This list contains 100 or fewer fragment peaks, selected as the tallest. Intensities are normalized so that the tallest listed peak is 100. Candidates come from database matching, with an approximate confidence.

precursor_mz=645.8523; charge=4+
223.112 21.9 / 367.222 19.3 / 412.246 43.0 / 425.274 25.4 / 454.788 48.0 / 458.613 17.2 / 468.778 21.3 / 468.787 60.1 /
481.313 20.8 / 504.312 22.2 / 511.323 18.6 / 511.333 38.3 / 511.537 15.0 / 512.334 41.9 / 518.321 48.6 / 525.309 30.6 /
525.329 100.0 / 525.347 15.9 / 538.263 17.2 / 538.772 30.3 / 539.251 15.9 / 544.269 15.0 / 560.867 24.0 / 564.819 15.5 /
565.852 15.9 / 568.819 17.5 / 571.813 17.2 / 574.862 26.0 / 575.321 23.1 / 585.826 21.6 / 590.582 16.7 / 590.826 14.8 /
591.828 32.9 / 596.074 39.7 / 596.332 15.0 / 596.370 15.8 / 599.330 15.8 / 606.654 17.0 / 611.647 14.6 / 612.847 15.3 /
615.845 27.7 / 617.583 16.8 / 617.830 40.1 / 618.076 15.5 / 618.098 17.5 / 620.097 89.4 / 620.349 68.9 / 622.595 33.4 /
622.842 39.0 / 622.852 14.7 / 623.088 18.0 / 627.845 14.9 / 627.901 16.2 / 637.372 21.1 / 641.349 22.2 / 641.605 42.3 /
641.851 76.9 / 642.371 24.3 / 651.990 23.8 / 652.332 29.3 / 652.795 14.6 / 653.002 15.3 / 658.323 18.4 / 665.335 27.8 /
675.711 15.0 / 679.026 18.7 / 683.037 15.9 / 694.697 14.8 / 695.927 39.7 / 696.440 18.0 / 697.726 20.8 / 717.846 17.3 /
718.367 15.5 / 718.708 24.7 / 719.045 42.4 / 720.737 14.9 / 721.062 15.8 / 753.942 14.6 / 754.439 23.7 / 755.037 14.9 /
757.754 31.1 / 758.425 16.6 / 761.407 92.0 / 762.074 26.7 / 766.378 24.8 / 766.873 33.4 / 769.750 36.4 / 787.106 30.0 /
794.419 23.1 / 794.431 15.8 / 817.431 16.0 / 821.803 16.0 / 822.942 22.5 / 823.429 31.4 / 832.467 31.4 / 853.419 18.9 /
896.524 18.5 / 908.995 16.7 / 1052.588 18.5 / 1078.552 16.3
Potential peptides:
- LSVKAKTAHIVLEDGTKMKGYSFG (99%)
Mods: none | Chemical formula: C116H190N30O34S | Theoretical neutral mass: 2579.3781 Da | Share of listed intensity explained: 30% | Residues the ladder does not order: S2-K4, T7-H9, L12-E13, G15-T16, K19-Y21, F23-G24
Fragment ions:
m/z 223.112: y2
m/z 468.787: b9++
m/z 481.313: b5-H2O
m/z 525.329: b10++
m/z 538.263: y10++
m/z 565.852: b11-H2O++
m/z 574.862: b11++
m/z 617.583: y23++++
m/z 617.830: y23++++ 13C
m/z 618.076: y23++++ 13C2
m/z 641.349: p-H2O++++
m/z 641.605: p-NH3++++
m/z 641.851: p-NH3++++ 13C
m/z 651.990: y18+++
m/z 658.323: y6
m/z 694.697: y19+++
m/z 695.927: b13++
m/z 718.367: y20+++
m/z 718.708: y20+++ 13C
m/z 719.045: y20+++ 13C2
m/z 757.754: b21+++
m/z 766.378: y14++
m/z 766.873: y14++ 13C
m/z 832.467: b16++
m/z 896.524: b17++

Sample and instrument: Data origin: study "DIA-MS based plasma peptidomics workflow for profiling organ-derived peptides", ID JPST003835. Taxonomy: Mus musculus. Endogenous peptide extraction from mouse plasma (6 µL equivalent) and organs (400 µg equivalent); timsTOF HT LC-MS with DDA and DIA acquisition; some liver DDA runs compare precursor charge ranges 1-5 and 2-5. The sample: material: liver; extract: endogenous peptide extract. There was no protease digestion in this experiment. The instrument in this experiment was timsTOF HT.